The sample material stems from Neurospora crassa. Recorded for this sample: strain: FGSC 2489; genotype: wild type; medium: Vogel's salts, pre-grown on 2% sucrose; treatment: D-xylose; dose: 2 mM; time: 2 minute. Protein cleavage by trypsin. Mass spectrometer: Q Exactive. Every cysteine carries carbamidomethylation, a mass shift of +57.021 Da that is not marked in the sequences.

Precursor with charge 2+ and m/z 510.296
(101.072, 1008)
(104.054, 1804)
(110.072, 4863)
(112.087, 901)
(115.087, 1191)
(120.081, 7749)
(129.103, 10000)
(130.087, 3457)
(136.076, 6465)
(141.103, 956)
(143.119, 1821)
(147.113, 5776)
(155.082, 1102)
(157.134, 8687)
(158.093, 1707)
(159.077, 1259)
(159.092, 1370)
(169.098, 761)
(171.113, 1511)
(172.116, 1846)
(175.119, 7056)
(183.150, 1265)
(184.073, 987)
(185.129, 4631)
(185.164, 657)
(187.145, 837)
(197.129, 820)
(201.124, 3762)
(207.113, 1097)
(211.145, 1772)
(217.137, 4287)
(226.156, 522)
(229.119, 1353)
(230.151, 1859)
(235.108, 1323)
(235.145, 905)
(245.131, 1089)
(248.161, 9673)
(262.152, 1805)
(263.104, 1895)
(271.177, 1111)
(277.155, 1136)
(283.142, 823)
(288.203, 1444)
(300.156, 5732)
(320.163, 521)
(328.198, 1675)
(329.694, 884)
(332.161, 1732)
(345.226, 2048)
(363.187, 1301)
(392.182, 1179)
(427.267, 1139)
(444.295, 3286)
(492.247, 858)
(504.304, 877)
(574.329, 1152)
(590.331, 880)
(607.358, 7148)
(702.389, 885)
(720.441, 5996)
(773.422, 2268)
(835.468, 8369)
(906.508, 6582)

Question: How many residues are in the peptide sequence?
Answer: Residues: 9.

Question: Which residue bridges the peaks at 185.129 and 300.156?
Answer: Gap 115.027: aspartate (D), residue mass 115.027.

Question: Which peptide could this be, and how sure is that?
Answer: IADIYVGLR
How sure: near certain, 99%
Other candidates: none found

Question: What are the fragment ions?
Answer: imm(R-NH3) 112.09; imm(Y) 136.08; internal GL-CO 143.12; a2 157.13; y1-NH3 158.09; internal GL 171.11; y1 175.12; b2 185.13; internal DI-CO 201.12; internal DI 229.12; y2-NH3 271.18; internal IY 277.16; y2 288.20; b3 300.16; internal YVG 320.16; y3-NH3 328.20; y3 345.23; internal DIY 392.18; y4-NH3 427.27; y4 444.30; y5-NH3 590.33; y5 607.36; y6 720.44; y7 835.47; y8 906.51

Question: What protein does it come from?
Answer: DNA replication licensing factor MCM3 (NCU08009, Q7SAN2), residues 604 to 612.

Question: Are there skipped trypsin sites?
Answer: None were missed.